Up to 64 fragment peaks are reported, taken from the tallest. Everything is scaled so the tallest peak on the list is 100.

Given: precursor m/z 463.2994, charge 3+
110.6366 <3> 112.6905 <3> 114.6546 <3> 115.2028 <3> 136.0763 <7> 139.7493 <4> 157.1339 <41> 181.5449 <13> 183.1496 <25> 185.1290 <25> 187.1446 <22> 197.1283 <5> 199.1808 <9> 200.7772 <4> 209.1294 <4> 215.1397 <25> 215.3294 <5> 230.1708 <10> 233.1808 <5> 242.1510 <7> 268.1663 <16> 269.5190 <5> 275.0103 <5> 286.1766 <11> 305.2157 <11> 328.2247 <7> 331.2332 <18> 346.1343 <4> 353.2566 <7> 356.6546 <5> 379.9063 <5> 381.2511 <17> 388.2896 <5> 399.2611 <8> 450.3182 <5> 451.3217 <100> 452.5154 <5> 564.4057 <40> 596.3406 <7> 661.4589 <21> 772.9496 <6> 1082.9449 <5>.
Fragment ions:
157.1339  a2
185.1290  b2
187.1446  int. LT-CO
197.1283  int. LT-H2O
215.1397  int. LT
242.1510  int. IAG
268.1663  b3-H2O
286.1766  b3
305.2157  cleaved tag
328.2247  int. LTL
331.2332  y3++
381.2511  b4-H2O
399.2611  b4
451.3217  y1
564.4057  y2
661.4589  y3
Best candidate: ALTLIAGSPLK(+304.21)
Posterior probability: 0.99
Mass error: -0.5 ppm | Intensity explained: 70% | Bond coverage: 6 of 10 | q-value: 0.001 | Protein: Cullin-associated NEDD8-dissociated protein 1 (Cand1, Q6ZQ38) | Residues: 631-641 | Neutral mass: 1386.876 Da

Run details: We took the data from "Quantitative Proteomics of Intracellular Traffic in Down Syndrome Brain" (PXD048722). The sample was prepared from Mus musculus. Sample details: strain: Ts65Dn x B6C3F1 offspring; material: cerebral cortex synaptic fraction; extract: Triton-insoluble synaptic fraction. Digestion protease: trypsin. Spectra were acquired on Orbitrap Fusion.